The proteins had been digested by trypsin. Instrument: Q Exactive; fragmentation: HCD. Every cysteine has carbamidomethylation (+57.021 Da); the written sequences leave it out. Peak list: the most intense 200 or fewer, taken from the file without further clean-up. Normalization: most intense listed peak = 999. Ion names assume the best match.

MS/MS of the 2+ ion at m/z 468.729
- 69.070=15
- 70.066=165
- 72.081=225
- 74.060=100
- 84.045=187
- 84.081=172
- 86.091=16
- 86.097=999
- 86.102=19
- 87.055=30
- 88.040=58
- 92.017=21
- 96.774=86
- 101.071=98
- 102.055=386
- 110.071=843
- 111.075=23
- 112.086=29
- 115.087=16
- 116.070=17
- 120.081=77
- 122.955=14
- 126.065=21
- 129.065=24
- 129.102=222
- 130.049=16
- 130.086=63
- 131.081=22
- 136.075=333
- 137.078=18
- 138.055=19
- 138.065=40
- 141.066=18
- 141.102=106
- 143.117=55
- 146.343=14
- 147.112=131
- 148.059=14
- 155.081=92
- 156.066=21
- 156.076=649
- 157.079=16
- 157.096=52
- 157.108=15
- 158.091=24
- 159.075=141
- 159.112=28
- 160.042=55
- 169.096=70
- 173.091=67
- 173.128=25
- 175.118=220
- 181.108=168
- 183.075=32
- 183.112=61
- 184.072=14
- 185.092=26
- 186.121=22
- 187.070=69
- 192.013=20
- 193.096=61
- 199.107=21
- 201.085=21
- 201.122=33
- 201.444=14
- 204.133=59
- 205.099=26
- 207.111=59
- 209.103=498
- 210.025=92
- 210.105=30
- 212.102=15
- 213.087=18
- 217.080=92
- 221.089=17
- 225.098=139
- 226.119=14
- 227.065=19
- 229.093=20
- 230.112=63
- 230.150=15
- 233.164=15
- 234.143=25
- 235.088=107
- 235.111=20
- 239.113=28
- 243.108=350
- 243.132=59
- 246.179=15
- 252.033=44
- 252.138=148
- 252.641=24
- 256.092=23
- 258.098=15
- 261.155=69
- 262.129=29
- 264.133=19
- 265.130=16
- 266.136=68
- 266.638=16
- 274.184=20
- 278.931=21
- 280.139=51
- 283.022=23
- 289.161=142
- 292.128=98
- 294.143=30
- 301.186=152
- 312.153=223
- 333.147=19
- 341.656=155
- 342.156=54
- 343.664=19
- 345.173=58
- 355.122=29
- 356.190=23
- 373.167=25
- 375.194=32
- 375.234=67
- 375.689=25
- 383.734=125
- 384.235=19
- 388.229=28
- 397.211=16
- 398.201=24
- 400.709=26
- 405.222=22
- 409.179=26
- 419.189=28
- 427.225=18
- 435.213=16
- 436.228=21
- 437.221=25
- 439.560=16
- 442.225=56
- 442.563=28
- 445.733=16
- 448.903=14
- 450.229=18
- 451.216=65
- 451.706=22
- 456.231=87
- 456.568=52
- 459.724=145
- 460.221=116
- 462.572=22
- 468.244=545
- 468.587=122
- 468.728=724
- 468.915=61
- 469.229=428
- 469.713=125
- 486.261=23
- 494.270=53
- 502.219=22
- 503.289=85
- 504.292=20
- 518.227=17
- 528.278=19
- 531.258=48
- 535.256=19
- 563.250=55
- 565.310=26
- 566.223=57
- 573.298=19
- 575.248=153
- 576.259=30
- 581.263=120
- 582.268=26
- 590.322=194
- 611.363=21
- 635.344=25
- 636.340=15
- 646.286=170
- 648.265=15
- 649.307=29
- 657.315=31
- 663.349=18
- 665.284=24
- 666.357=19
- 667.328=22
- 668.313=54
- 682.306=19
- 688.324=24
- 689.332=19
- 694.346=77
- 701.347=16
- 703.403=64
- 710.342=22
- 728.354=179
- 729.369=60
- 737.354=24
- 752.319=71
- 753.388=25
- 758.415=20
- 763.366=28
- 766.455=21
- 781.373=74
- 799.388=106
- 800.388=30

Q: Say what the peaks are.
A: 156.076 = y1+ +H, 243.108 = y2+ +S, 356.190 = y3+ +L, 427.225 = y4+ +A, 528.278 = y5+ +T, 657.315 = y6+ +E, 728.354 = y7+ +A, 799.388 = y8+ +A, 209.103 = b2+ +HA, 280.139 = b3+ +A, 409.179 = b4+ +E, 581.263 = b6+ +TA, 694.346 = b7+ +L, 781.373 = b8+ +S, 138.065 = y1-H2O+, 225.098 = y2-H2O+, 710.342 = y7-H2O+, 262.129 = b3-H2O+, 563.250 = b6-H2O+, 763.366 = b8-H2O+, 181.108 = a2+, 666.357 = a7+, 753.388 = a8+, 459.724 = precursor-H2O++, 468.728 = precursor++, 373.167 = AAET internal, 74.060 = imm. T, 84.045 = imm. E-H2O, 86.097 = imm. L/I, 102.055 = imm. E, 110.071 = imm. H, 111.075 = imm. H isotope, 157.079 = y1+ isotope, 210.105 = b2+ isotope, 469.229 = precursor++ isotope, 582.268 = b6+ isotope, 800.388 = y8+ isotope

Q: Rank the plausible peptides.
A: HAAETALSH, confident, 99%

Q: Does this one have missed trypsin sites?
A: No, none.

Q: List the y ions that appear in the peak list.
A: y1, y2, y3, y4, y5, y6, y7 and y8.

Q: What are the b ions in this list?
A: b2, b3, b4, b6, b7 and b8.

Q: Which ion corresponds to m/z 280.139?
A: m/z 280.139 corresponds to b3+, i.e. the first 3 residues (HAA), charge 1+.